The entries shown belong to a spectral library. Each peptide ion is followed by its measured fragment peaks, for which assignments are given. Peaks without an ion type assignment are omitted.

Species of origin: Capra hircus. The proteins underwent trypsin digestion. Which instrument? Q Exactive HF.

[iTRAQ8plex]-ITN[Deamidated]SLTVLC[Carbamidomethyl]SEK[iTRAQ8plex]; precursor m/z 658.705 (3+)
102.0552 8 Imm-E
133.0429 44 Imm-C(cam)
173.1286 14 int(SL-CO)
183.1133 8 int(SL-H2O)
201.1239 8 int(SL)
220.0756 7 int(C[Carbamidomethyl]S-CO)
248.0709 7 int(C[Carbamidomethyl]S)
274.1225 8 int(LC[Carbamidomethyl])
305.2092 38 whole tag
390.2998 11 a1
418.2927 100 b1
451.3138 76 y1
501.3288 17 b2-H2O
519.3409 29 b2
562.3458 12 y2-H2O
580.3594 27 y2
634.3682 72 b3
667.3896 54 y3
703.3884 32 b4-H2O
721.3997 59 b4
806.4894 8 a5
816.4677 7 b5-H2O
827.4183 41 y4
834.4803 34 b5
917.5211 86 b6-H2O
935.5314 43 b6
940.5036 20 y5
1016.5914 12 b7-H2O
1034.6061 25 b7
Match probability: 0.99

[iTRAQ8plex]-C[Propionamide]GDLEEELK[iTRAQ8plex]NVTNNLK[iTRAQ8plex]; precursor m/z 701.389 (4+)
102.0548 56 Imm-E
451.3147 96 y1
479.2542 29 b1
536.2775 7 b2
564.3994 18 y2
651.3032 100 b3
660.4354 5 y3-H2O
661.4207 5 y3-NH3
678.4384 14 y3
736.3930 6 a4
764.3866 39 b4
775.4592 6 y4-NH3
792.4879 15 y4
848.9437 16 b9^2
876.5137 9 y5-NH3
905.9796 18 b10^2
975.5692 5 y6-NH3
1022.4759 27 b6
1151.5154 28 b7
1264.5994 13 b8
Match probability: 0.90

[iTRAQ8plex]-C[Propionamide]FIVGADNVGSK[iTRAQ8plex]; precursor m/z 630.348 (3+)
101.0714 12 int(GA-CO)
129.0659 9 int(GA)
129.1021 7 int(VG-CO)
157.0970 14 int(VG)
230.0768 15 int(DN)
244.0929 9 int(GAD)
358.1338 6 int(GADN)
451.3196 28 y1
479.2545 54 b1
538.3472 18 y2
577.3560 7 y3-H2O
595.3671 76 y3
598.3262 20 a2
626.3223 100 b2
694.4350 6 y4
711.4168 21 a3
739.4079 83 b3
838.4738 36 b4
895.5015 21 b5
1081.5630 16 b7
1195.6057 12 b8
Match probability: 0.90